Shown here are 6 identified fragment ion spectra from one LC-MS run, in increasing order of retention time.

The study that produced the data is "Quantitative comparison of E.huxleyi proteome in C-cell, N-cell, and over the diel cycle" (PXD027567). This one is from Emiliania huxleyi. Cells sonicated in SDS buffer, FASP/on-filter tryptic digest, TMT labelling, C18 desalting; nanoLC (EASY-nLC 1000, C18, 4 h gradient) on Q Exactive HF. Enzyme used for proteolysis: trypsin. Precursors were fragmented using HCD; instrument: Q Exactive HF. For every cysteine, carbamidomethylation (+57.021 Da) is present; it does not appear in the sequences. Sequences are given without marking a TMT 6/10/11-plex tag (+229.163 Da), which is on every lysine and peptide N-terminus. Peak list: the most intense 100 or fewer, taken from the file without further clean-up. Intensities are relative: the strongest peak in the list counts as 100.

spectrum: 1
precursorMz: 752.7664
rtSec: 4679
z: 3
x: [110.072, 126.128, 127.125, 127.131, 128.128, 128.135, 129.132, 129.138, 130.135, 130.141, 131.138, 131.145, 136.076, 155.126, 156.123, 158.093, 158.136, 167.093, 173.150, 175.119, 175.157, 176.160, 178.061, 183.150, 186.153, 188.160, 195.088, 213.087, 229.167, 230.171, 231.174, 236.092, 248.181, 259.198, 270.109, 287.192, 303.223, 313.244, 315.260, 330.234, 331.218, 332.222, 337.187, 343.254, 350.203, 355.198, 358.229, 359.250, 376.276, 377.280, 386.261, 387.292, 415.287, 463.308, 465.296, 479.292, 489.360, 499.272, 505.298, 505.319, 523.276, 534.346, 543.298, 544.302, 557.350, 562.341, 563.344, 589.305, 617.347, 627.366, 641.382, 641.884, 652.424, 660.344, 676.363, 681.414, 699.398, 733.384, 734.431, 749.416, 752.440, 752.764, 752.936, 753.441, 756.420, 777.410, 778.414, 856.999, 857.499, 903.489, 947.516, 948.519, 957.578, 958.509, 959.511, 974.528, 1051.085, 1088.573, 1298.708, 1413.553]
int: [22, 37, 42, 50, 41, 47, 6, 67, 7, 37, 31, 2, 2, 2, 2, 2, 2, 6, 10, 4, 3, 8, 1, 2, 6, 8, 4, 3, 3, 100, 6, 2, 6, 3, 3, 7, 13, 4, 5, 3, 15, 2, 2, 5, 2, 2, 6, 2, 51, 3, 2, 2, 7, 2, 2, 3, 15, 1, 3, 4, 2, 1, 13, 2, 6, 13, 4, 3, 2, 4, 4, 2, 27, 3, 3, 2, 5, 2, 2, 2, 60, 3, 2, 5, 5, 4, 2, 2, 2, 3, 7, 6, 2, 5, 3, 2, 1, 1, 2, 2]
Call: TPDGKPINAFGHGEK at M+1
Confidence: 99%
Mods: only the fixed ones
Order taken from the database: P2-D3, G4-K5, P6-I7
Assigned peaks: y_1 (376.276); y_2 (505.319); y_3 (562.341); y_4 (699.398); y_4²⁺ (350.203); y_5 (756.420); y_6 (903.489); y_7 (974.528); y_8 (1088.573); y_10 (1298.708); y_12²⁺ (856.999); b_1 (331.218); b_3 (543.298); b_5 (957.578); b_5²⁺ (479.292); b_8²⁺ (641.382); y_1-NH3 (359.250); a_1 (303.223); int(PDG) (270.109); int(PDGK) (627.366); imm. H (110.072); cleaved tag (230.171); tag reporter (126.128); tag reporter (127.125); tag reporter (127.131); tag reporter (128.128); tag reporter (128.135); tag reporter (129.132); tag reporter (129.138); tag reporter (130.135); tag reporter (130.141); tag reporter (131.138); tag reporter (131.145); cleaved tag 13C (231.174); b_1 13C (332.222); y_1 13C (377.280); b_3 13C (544.302); y_3 13C (563.344); b_8²⁺ 13C (641.884); y_12²⁺ 13C (857.499)

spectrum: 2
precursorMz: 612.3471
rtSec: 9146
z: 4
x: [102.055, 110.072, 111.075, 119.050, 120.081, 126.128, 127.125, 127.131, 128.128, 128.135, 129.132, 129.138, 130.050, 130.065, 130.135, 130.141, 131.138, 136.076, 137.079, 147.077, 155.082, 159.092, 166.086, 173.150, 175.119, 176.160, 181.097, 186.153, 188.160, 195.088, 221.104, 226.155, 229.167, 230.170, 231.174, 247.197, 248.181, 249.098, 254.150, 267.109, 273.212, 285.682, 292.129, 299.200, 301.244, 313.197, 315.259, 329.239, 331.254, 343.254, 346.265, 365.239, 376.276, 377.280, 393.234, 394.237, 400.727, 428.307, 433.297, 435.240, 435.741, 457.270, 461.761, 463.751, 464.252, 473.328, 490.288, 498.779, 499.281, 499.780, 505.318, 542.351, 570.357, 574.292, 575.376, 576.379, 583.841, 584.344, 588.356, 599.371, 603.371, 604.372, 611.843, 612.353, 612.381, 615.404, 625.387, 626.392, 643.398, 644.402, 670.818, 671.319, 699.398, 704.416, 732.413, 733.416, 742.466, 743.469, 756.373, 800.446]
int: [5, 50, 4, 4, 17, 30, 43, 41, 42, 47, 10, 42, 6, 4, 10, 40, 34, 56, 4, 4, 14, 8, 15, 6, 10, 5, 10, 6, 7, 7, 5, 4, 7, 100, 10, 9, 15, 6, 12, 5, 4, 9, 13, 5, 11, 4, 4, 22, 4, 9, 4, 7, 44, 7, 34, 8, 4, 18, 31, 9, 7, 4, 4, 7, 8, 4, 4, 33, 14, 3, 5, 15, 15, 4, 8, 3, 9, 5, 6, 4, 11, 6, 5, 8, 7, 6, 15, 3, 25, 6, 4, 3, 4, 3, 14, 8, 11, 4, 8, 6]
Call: VVNTVYQVM[+15.9949]PGVLTEHGK at M+1
Confidence: 98%
Mods: oxidation on M9
Order taken from the database: Y6-M9, P10-V12
Assigned peaks: y_1 (376.276); y_2 (433.297); y_3 (570.357); y_3²⁺ (285.682); y_4 (699.398); y_5 (800.446); y_5²⁺ (400.727); y_6²⁺ (457.270); y_9²⁺ (583.841); b_1 (329.239); b_2 (428.307); b_3 (542.351); b_4 (643.398); b_5 (742.466); b_4-H2O (625.387); a_1 (301.244); a_4 (615.404); int(PGV) (254.150); imm. E (102.055); imm. H (110.072); imm. Y (136.076); cleaved tag (230.170); tag reporter (126.128); tag reporter (127.125); tag reporter (127.131); tag reporter (128.128); tag reporter (128.135); tag reporter (129.132); tag reporter (129.138); tag reporter (130.135); tag reporter (130.141); tag reporter (131.138); imm. H 13C (111.075); imm. Y 13C (137.079); cleaved tag 13C (231.174); y_1 13C (377.280); y_9²⁺ 13C (584.344); b_4-H2O 13C (626.392); b_4 13C (644.402); b_5 13C (743.469)

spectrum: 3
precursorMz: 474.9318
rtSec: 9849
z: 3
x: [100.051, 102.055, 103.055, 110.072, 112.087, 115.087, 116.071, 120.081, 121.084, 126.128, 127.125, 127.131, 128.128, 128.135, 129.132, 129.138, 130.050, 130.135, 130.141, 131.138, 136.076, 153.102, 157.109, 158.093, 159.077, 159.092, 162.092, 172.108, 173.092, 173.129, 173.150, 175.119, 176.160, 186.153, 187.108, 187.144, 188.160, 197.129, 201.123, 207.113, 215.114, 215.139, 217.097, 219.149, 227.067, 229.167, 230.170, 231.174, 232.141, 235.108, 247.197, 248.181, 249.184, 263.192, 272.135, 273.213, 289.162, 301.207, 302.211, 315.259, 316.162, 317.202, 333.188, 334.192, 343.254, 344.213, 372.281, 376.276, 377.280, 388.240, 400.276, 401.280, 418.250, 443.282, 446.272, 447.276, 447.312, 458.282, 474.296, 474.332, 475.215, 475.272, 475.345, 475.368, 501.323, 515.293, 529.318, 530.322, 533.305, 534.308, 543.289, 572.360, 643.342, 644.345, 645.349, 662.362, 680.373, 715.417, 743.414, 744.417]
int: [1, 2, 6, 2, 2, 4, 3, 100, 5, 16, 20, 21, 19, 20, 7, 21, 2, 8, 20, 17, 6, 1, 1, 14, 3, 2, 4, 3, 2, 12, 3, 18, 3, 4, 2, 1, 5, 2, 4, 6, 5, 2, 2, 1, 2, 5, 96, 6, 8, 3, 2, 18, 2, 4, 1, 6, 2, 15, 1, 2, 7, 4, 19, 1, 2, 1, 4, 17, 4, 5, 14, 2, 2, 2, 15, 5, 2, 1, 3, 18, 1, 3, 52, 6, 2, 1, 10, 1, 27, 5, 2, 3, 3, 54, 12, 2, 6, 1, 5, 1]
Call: AVEDVFSITGR
Confidence: 99%
Mods: only the fixed ones
Termini: one end was not made by the enzyme
Order taken from the database: none
Assigned peaks: y_1 (175.119); y_2 (232.141); y_3 (333.188); y_4 (446.272); y_5 (533.305); y_6 (680.373); b_1 (301.207); b_2 (400.276); b_3 (529.318); b_4 (644.345); b_5 (743.414); y_1-H2O (157.109); y_1-NH3 (158.093); y_2-NH3 (215.114); y_3-NH3 (316.162); y_5-H2O (515.293); y_6-H2O (662.362); a_1 (273.213); a_2 (372.281); a_3 (501.323); a_5 (715.417); int(TG) (159.077); int(SI-CO) (173.129); int(IT-CO) (187.144); int(IT-H2O) (197.129); int(SI) (201.123); int(FS-CO) (207.113); int(IT) (215.139); int(FS-H2O) (217.097); int(FS) (235.108); imm. E (102.055); imm. R-NH3 (112.087); imm. F (120.081); cleaved tag (230.170); tag reporter (126.128); tag reporter (127.125); tag reporter (127.131); tag reporter (128.128); tag reporter (128.135); tag reporter (129.132); tag reporter (129.138); tag reporter (130.135); tag reporter (130.141); tag reporter (131.138); imm. F 13C (121.084); cleaved tag 13C (231.174); b_1 13C (302.211); y_3 13C (334.192); b_2 13C (401.280); y_4 13C (447.276); b_3 13C (530.322); y_5 13C (534.308); b_4 13C (645.349); b_5 13C (744.417)

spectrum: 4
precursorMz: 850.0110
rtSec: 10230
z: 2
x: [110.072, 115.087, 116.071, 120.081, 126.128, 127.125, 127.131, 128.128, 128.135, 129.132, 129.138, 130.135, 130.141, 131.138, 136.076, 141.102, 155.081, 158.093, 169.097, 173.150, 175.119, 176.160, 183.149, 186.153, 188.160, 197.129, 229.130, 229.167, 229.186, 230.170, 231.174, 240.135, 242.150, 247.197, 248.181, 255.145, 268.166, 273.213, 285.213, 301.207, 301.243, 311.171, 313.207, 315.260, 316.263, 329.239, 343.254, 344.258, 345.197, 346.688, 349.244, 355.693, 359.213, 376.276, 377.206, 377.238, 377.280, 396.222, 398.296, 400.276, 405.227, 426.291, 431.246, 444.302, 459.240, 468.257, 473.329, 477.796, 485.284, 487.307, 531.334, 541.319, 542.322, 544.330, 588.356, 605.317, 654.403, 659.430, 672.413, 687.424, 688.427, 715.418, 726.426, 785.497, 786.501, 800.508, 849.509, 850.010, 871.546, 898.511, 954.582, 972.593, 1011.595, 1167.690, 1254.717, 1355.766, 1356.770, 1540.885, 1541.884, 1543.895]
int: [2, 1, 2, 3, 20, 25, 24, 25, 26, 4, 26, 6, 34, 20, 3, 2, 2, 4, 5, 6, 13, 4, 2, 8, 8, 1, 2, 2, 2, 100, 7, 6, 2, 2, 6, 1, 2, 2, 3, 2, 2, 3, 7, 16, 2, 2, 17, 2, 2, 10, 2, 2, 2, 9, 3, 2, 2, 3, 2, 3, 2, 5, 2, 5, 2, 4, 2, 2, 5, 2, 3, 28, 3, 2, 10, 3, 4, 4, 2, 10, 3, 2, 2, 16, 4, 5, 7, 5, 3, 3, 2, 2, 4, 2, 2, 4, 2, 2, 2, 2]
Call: ITSGVLATLQPAAAR at M+1
Confidence: 99%
Mods: only the fixed ones
Order taken from the database: L9-Q10, P11-A14
Assigned peaks: y_1 (175.119); y_5 (485.284); y_7 (726.426); y_9 (898.511); y_10 (1011.595); y_12 (1167.690); y_13 (1254.717); y_14 (1355.766); b_1 (343.254); b_2 (444.302); b_3 (531.334); b_4 (588.356); b_5 (687.424); b_6 (800.508); b_7 (871.546); b_8 (972.593); y_1-NH3 (158.093); y_2-NH3 (229.130); y_5-NH3 (468.257); b_2-H2O (426.291); b_8-H2O (954.582); a_1 (315.260); a_5 (659.430); p²⁺ (849.509); int(PAA) (240.135); int(PAAA) (311.171); cleaved tag (230.170); tag reporter (126.128); tag reporter (127.125); tag reporter (127.131); tag reporter (128.128); tag reporter (128.135); tag reporter (129.132); tag reporter (129.138); tag reporter (130.135); tag reporter (130.141); tag reporter (131.138); cleaved tag 13C (231.174); a_1 13C (316.263); b_1 13C (344.258); b_5 13C (688.427); p²⁺ 13C (850.010); y_14 13C (1356.770)

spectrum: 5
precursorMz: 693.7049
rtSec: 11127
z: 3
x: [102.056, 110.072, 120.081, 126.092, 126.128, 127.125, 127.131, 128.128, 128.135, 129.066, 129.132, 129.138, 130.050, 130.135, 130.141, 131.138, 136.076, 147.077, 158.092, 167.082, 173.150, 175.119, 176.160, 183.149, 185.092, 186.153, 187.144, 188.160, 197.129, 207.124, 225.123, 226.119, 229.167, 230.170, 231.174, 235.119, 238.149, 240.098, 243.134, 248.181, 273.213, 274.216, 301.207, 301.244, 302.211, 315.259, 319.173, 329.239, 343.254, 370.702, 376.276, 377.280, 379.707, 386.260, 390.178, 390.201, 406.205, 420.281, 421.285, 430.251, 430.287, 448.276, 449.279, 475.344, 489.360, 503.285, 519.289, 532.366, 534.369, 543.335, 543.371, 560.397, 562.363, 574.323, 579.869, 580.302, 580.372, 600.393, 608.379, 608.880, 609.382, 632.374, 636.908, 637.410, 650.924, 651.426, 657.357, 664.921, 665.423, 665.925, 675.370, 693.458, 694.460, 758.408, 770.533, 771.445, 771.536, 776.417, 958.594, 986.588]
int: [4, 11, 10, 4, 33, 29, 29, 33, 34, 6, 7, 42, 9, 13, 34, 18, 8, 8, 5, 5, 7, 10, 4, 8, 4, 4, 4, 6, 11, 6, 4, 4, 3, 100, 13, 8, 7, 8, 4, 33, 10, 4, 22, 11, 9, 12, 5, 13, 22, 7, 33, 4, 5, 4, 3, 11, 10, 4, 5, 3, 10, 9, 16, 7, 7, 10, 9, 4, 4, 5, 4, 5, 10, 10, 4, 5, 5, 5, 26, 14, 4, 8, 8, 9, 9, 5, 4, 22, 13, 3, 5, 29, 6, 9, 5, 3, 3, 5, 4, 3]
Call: CIATTIEQSDVLLSGSR
Confidence: 90%
Mods: only the fixed ones
Termini: one end was not made by the enzyme
Order taken from the database: I6-V11, G15-S16
Assigned peaks: y_1 (175.119); y_3 (319.173); y_4 (406.205); y_5 (519.289); y_6 (632.374); b_1 (390.201); b_2 (503.285); b_3 (574.323); b_4 (675.370); b_5 (776.417); y_1-NH3 (158.092); b_4-H2O (657.357); b_5-H2O (758.408); imm. E (102.056); cleaved tag (230.170); tag reporter (126.128); tag reporter (127.125); tag reporter (127.131); tag reporter (128.128); tag reporter (128.135); tag reporter (129.132); tag reporter (129.138); tag reporter (130.135); tag reporter (130.141); tag reporter (131.138); cleaved tag 13C (231.174)

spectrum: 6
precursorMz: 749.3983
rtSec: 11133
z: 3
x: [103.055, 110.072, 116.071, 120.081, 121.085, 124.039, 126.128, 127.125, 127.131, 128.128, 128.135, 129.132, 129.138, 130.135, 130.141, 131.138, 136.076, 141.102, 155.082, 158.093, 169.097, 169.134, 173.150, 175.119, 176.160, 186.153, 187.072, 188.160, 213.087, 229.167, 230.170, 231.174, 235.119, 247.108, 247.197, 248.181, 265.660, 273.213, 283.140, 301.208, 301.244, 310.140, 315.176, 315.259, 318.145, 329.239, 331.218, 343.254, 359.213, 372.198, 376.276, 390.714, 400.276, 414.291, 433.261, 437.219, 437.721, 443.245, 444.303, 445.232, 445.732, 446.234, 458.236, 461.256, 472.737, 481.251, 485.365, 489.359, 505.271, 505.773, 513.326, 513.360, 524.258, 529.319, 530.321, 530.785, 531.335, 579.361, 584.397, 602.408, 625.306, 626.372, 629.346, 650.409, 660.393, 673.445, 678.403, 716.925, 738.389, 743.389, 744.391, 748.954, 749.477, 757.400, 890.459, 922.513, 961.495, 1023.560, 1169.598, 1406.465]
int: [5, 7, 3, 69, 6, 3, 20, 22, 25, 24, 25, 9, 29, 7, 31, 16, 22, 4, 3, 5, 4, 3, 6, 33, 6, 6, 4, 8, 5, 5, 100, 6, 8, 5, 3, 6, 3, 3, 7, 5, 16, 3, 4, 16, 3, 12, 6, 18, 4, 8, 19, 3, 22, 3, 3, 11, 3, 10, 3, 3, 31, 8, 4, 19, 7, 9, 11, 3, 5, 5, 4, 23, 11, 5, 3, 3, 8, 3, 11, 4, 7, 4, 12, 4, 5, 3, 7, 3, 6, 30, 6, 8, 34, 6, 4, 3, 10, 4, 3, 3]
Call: SGSPANFAVYTALLTPHDR
Confidence: 99%
Mods: only the fixed ones
Termini: one end was not made by the enzyme
Order taken from the database: S1-S3, P4-A5, V9-Y10, A12-L13, P16-D18
Assigned peaks: y_1 (175.119); y_4 (524.258); y_5 (625.306); y_6 (738.389); y_8 (922.513); y_9 (1023.560); b_3 (461.256); b_5 (629.346); b_6 (743.389); b_7 (890.459); b_8 (961.495); y_1-NH3 (158.093); y_10-NH3 (1169.598); b_3-H2O (443.245); a_3 (433.261); int(PAN) (283.140); imm. H (110.072); imm. F (120.081); imm. Y (136.076); cleaved tag (230.170); tag reporter (126.128); tag reporter (127.125); tag reporter (127.131); tag reporter (128.128); tag reporter (128.135); tag reporter (129.132); tag reporter (129.138); tag reporter (130.135); tag reporter (130.141); tag reporter (131.138); imm. F 13C (121.085); cleaved tag 13C (231.174); b_6 13C (744.391)